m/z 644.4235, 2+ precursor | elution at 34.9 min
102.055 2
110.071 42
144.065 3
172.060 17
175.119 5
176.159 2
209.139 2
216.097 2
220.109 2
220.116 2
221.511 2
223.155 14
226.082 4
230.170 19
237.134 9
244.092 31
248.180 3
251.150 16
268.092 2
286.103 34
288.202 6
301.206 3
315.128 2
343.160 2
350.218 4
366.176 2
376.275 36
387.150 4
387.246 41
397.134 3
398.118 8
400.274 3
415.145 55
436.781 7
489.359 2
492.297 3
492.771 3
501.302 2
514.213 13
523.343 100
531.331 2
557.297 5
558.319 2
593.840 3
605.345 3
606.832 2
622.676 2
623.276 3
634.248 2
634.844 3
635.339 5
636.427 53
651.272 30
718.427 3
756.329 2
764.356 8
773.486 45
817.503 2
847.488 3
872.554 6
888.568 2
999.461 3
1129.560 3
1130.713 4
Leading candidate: unassigned
Measured neutral mass: 1286.832 Da

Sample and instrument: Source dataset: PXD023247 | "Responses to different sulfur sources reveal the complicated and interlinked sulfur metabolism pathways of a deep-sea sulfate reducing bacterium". The sample was sourced from Oceanidesulfovibrio marinus. Sample conditions: run type: fraction series; strain: CS1; material: cells. Digested with trypsin. The instrument was Q Exactive Plus, and the fragmentation method was HCD.